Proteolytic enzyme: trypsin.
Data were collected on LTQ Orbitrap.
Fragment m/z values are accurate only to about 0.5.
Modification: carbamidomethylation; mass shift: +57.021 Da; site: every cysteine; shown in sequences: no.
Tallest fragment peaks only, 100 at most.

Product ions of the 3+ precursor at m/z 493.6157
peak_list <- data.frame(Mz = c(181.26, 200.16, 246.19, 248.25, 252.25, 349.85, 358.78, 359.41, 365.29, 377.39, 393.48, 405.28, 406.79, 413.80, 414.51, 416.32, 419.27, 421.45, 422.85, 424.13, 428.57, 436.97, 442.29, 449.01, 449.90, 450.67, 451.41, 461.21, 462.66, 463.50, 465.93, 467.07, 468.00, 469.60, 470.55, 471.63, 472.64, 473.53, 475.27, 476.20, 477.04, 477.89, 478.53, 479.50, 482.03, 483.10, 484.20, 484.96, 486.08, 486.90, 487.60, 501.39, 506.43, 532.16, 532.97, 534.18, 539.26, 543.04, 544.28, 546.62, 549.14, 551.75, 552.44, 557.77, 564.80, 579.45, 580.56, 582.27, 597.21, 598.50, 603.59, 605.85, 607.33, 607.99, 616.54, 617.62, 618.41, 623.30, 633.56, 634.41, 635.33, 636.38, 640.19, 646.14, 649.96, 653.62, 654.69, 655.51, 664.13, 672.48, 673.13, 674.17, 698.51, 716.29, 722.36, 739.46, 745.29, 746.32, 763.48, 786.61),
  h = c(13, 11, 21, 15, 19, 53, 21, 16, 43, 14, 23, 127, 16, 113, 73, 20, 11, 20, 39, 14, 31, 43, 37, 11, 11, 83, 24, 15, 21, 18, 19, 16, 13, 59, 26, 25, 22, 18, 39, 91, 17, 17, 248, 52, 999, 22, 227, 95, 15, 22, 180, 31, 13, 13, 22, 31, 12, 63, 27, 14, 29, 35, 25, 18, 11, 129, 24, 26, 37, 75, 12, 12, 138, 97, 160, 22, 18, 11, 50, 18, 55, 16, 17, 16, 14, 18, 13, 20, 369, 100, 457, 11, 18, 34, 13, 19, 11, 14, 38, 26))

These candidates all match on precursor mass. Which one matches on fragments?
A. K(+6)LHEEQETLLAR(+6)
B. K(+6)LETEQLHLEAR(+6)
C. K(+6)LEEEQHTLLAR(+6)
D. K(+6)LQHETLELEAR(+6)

C (K(+6)LEEEQHTLLAR(+6)). Matched b and y ion counts: 13 for A, 12 for B, 21 for C and 11 for D.

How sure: 0.99
Peak assignments:
y6^2+: 358.78
y3: 365.29
y7-H2O^2+: 413.80
y7^2+: 422.85
b7^2+: 450.67
y4 or y8-H2O^2+: 478.53
y8^2+: 487.60
b8^2+: 501.39
y5: 579.45
y5 iso1: 580.56
a5 or y10-H2O^2+: 607.33
y10^2+: 616.54
b5: 635.33
b5 iso1: 636.38
y11-H2O^2+: 664.13
y11^2+: 673.13
b6: 763.48